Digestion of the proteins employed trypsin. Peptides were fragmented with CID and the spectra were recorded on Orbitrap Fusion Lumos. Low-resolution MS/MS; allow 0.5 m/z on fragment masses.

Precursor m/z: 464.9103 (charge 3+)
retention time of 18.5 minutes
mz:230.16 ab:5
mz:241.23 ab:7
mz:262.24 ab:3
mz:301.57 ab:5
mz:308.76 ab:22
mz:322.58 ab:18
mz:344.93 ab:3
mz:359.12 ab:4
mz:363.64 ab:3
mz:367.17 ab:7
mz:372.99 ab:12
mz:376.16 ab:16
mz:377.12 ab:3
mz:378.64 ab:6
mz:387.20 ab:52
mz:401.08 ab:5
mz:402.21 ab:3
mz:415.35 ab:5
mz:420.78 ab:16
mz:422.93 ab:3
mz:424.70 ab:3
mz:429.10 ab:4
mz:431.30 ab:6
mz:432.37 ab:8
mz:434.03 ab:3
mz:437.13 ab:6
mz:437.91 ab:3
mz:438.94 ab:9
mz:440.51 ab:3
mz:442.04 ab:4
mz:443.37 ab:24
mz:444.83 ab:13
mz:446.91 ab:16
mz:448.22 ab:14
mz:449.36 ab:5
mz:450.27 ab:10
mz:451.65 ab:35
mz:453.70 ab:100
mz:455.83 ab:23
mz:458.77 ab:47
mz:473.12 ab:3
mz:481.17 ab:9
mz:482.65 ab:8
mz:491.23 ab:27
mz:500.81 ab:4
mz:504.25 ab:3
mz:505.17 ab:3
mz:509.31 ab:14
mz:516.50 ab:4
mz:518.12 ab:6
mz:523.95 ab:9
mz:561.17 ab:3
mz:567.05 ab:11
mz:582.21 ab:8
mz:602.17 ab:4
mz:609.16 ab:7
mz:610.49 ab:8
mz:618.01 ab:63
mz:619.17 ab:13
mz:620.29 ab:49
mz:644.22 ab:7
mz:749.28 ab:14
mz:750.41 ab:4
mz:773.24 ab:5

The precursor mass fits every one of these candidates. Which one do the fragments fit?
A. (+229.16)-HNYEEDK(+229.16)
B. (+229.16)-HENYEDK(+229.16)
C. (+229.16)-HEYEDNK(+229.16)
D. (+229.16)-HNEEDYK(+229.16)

A = (+229.16)-HNYEEDK(+229.16).

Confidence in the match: 99%
What each peak is:
322.58 → b3^2
359.12 → y1-NH3
367.17 → b1
376.16 → y1
377.12 → y1 13C
387.20 → b4^2
451.65 → b5^2
458.77 → parent-H2O^3
481.17 → b2
491.23 → y2
509.31 → b6^2
620.29 → y3
644.22 → b3
749.28 → y4
750.41 → y4 13C
773.24 → b4